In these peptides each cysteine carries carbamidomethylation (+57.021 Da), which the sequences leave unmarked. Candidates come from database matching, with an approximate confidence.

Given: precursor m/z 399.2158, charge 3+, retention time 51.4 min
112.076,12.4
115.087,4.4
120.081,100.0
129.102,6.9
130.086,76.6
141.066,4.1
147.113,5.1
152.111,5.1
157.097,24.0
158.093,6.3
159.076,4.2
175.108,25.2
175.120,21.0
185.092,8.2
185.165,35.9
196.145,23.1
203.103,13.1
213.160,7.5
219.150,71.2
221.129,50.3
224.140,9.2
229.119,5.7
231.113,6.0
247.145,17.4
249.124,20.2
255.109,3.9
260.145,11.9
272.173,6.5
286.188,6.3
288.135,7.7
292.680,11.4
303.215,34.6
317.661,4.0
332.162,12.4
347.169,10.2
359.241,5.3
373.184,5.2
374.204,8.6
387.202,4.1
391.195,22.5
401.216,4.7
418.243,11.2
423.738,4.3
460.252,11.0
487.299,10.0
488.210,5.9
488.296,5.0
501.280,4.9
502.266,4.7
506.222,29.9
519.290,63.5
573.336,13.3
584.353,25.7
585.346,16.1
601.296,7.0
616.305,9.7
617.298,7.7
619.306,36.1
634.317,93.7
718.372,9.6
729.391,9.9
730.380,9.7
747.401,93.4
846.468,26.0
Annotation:
y1 +K	147.11
y2 +R	303.22
y2 2+	152.11
y3 +D	418.24
y4 +T	519.29
y4 2+	260.15
y5 +D	634.32
y5 2+	317.66
y6 +I	747.40
y6 2+	374.20
y7 +V	846.47
y7 2+	423.74
b2 +TT	203.10
y1-H2O	129.10
y1-NH3	130.09
y2-NH3	286.19
y3-NH3	401.22
y4-H2O	501.28
y4-NH3	502.27
y5-H2O	616.31
y6-H2O	729.39
y6-NH3	730.38
b2-H2O	185.09
b3-H2O	332.16
a2	175.11
VI-CO internal	185.17
VI internal	213.16
FV-CO internal	219.15
TF-CO internal	221.13
ID internal	229.12
TF-H2O internal	231.11
FV internal	247.15
TF internal	249.12
TDR internal	373.18
DTDR internal	488.21
immonium F	120.08
Candidates:
* TTFVIDTDRK	confident
Modified residues: none; Monoisotopic mass: 1194.6245 Da; Matched intensity: 71%; Bonds covered: 8 of 9; Measured neutral mass: 1194.626 Da

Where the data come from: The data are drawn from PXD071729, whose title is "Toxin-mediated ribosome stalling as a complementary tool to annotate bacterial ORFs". Derived from Mycobacterium tuberculosis H37Rv. The protease here was trypsin. The spectra were recorded on Orbitrap Eclipse.